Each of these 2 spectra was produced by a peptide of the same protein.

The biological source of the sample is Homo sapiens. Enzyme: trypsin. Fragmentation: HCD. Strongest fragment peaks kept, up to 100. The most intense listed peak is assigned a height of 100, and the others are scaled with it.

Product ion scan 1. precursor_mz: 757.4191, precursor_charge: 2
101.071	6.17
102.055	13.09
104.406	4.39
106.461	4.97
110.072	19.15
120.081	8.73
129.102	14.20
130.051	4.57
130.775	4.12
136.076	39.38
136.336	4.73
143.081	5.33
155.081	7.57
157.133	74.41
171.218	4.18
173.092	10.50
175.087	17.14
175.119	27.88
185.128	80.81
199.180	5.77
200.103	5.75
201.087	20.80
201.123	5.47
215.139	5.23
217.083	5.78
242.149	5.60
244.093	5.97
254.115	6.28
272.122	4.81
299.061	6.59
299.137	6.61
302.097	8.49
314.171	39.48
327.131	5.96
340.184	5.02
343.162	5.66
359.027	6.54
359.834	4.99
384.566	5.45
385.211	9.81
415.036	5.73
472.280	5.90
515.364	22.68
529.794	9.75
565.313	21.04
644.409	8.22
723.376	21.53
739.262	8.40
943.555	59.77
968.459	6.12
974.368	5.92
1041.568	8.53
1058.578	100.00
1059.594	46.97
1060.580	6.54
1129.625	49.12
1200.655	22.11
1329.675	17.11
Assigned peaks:
175.119 → y1 +R
515.364 → y4 +VKI
644.409 → y5 +E
943.555 → y8 +GEL
472.280 → y8²⁺
1058.578 → y9 +N[Deamidated]
529.794 → y9²⁺
1129.625 → y10 +A
565.313 → y10²⁺
1200.655 → y11 +A
185.128 → b2 +AL
314.171 → b3 +E
385.211 → b4 +A
1041.568 → y9-NH3
157.133 → a2
143.081 → internal AA
173.092 → internal EA-CO
201.087 → internal EA
244.093 → internal AN[Deamidated]G
254.115 → internal EAA-H2O
272.122 → internal EAA
302.097 → internal N[Deamidated]GE
102.055 → imm. E
Candidates, best first:
1) ALEAAN[Deamidated]GELEVKIR (prob. 0.99)

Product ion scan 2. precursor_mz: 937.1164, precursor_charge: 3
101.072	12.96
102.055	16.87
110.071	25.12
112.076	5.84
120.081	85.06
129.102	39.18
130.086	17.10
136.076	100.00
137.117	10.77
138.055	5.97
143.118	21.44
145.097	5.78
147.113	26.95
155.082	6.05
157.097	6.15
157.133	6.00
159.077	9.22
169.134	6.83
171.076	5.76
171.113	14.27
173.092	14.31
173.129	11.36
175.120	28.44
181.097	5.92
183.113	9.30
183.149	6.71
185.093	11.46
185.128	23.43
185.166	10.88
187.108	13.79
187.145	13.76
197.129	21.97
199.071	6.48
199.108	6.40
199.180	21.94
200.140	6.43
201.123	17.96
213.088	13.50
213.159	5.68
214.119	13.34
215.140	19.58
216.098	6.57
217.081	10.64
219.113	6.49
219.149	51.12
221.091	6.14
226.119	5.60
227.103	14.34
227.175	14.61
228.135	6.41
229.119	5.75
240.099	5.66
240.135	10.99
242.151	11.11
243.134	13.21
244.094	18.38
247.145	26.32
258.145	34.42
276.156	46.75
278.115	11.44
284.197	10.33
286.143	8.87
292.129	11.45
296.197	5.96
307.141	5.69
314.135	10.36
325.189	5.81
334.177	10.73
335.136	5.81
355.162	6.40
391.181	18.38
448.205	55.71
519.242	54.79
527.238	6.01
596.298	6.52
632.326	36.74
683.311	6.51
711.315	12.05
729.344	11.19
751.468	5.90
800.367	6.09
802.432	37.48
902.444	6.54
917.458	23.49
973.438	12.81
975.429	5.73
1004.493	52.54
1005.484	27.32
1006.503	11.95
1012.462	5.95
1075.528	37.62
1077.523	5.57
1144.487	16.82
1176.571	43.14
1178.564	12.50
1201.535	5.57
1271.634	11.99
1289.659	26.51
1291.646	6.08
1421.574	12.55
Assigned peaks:
147.113 → y1 +K
276.156 → y2 +E
391.181 → y3 +N[Deamidated]
448.205 → y4 +G
519.242 → y5 +A
632.326 → y6 +L
802.432 → y8 +GL
917.458 → y9 +D
1004.493 → y10 +S
1075.528 → y11 +A
1176.571 → y12 +T
1289.659 → y13 +L
247.145 → b2 +FV
334.177 → b3 +S
973.438 → b10
1144.487 → b13 +GGG
129.102 → y1-H2O
130.086 → y1-NH3
258.145 → y2-H2O
219.149 → a2
143.118 → internal GL-CO
145.097 → internal TA-CO
155.082 → internal TA-H2O
157.097 → internal GV
157.133 → internal LA-CO
159.077 → internal AS
171.113 → internal GL
173.092 → internal TA
185.128 → internal LA
185.166 → internal VL-CO
187.108 → internal VS
187.145 → internal LT-CO
197.129 → internal LT-H2O
199.180 → internal LL-CO
213.159 → internal VL
214.119 → internal GGV
215.140 → internal LT
216.098 → internal SGA
221.091 → internal YG
227.175 → internal LL
242.151 → internal LAG
244.094 → internal AGN[Deamidated]
278.115 → internal YGG
284.197 → internal GLL
286.143 → internal DGL
292.129 → internal GAY
335.136 → internal YGGG
102.055 → imm. E
120.081 → imm. F
136.076 → imm. Y
Candidates, best first:
1) FVSSSSSGAYGGGYGGVLTASDGLLAGN[Deamidated]EK (prob. 0.99)

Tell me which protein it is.
Keratin, type I cytoskeletal 19 (KRT19, P08727).

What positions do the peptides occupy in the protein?
FVSSSSSGAYGGGYGGVLTASDGLLAGNEK (52-81), ALEAANGELEVKIR (100-113).

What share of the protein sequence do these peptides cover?
Of 400 residues, they cover 44 (11%).